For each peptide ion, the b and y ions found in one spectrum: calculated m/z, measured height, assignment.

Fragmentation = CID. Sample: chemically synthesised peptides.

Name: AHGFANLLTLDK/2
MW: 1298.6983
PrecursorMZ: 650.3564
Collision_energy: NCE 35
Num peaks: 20
209.103 19 b2
262.140 3 y2
266.125 5 b3
375.224 3 y3
413.193 4 b4
476.271 10 y4
484.230 5 b5
589.356 4 y5
598.273 2 b6
614.838 29 y11²⁺
702.440 3 y6
711.357 3 b7
816.483 8 y7
824.441 9 b8
887.520 14 y8
925.489 3 b9
1034.588 12 y9
1038.573 4 b10
1091.609 100 y10
1153.600 6 b11

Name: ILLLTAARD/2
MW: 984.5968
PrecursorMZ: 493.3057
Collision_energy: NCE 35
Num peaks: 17
227.175 47 b2
290.146 7 y2
340.259 38 b3
361.183 23 y3
380.222 7 y7²⁺
426.787 44 b8²⁺
432.220 32 y4
436.764 1 y8²⁺
453.344 40 b4
533.268 82 y5
554.391 13 b5
625.428 12 b6
646.352 72 y6
696.465 5 b7
759.436 100 y7
852.567 5 b8
872.520 4 y8

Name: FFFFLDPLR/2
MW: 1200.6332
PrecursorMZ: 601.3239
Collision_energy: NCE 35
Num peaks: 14
295.144 42 b2
385.256 29 y3
442.213 30 b3
454.255 14 y7²⁺
500.283 52 y4
527.790 3 y8²⁺
589.281 12 b4
613.367 48 y5
702.365 30 b5
760.435 57 y6
817.392 15 b6
907.504 100 y7
1027.529 3 b8
1054.572 2 y8

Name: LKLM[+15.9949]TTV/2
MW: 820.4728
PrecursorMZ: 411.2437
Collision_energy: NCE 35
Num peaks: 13
118.086 6 y1
219.134 13 y2
242.186 60 b2
302.180 11 b5²⁺
320.182 55 y3
352.704 46 b6²⁺
355.270 6 b3
467.217 8 y4
502.306 57 b4
580.301 98 y5
603.353 16 b5
704.401 100 b6
708.396 13 y6

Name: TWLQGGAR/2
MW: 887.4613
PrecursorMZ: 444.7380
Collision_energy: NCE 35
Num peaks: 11
175.119 1 y1
288.134 65 b2
301.174 2 y6²⁺
303.178 2 y3
360.199 17 y4
394.214 4 y7²⁺
401.218 15 b3
488.258 29 y5
529.277 6 b4
586.298 1 b5
601.342 100 y6

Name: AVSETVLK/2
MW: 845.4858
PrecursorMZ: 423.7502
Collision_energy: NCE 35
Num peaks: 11
147.113 2 y1
171.113 23 b2
258.145 1 b3
260.197 1 y2
338.697 2 y6²⁺
359.265 1 y3
388.232 3 y7²⁺
460.313 2 y4
589.356 3 y5
676.388 100 y6
700.388 2 b7

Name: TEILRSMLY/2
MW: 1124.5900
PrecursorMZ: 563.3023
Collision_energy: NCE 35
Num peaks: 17
182.081 31 y1
231.098 44 b2
295.165 45 y2
344.182 20 b3
416.223 14 b7²⁺
426.206 4 y3
448.257 16 y7²⁺
457.266 9 b4
472.765 69 b8²⁺
513.238 11 y4
613.367 23 b5
669.339 26 y5
700.399 4 b6
782.423 43 y6
831.439 84 b7
895.507 71 y7
944.523 100 b8

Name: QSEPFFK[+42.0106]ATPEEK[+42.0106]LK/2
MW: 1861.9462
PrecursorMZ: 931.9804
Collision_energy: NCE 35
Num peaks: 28
345.140 6 b3
430.302 5 y3
443.748 2 y7²⁺
559.345 6 y4
589.262 2 b5
637.853 2 y10²⁺
688.388 2 y5
717.333 2 b12²⁺
736.330 8 b6
759.914 42 y12²⁺
785.440 100 y6
824.435 11 y13²⁺
858.928 1 b14²⁺
867.951 1 y14²⁺
886.488 69 y7
906.436 17 b7
957.525 79 y8
977.473 11 b8
1078.520 15 b9
1127.631 47 y9
1274.699 21 y10
1304.616 2 b11
1421.767 2 y11
1433.658 1 b12
1518.820 29 y12
1603.764 1 b13
1647.863 1 y13
1716.848 2 b14